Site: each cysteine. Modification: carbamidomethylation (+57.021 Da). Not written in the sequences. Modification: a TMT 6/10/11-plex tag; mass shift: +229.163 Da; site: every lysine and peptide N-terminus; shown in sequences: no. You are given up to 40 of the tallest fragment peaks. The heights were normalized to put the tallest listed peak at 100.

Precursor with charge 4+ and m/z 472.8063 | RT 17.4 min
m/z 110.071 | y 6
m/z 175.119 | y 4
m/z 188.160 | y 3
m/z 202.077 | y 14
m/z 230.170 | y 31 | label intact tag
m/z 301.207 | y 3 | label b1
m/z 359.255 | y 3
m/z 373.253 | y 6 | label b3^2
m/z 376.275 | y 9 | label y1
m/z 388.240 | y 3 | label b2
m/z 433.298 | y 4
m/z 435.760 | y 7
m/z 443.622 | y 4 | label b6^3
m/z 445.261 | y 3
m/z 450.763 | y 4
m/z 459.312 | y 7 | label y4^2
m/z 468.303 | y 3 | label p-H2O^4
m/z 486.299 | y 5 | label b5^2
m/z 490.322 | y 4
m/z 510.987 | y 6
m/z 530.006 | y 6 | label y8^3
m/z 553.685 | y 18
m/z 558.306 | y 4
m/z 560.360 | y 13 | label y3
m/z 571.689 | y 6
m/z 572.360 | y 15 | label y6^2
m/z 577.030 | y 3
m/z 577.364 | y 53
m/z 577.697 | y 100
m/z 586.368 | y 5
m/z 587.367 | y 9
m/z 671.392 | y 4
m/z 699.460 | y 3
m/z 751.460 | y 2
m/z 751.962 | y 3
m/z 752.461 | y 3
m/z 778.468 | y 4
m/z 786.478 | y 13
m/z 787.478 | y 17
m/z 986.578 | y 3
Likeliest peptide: ASKPEKPSK - 99%
Precursor error: -0.2 ppm; Backbone bonds with an ion: 6 of 8; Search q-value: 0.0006; Measured neutral mass: 1887.196 Da; Residues the ladder does not order: P4-E5, P7-S8

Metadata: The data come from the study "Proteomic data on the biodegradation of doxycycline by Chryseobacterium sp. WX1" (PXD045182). Biological source: Chryseobacterium sp. P567. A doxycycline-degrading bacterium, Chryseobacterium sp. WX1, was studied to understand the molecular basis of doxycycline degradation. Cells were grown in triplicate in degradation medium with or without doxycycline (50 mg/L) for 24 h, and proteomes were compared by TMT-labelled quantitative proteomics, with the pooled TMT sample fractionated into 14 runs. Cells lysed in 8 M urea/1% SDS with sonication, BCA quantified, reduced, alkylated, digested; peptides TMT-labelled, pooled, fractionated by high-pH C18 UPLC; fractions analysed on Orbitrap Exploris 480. The sample: strain: WX1; material: cells; time: 24 h; medium: doxycycline degradation medium. The peptides come from proteins digested with trypsin. Tandem mass spectra were obtained on Orbitrap Exploris 480 by means of HCD fragmentation.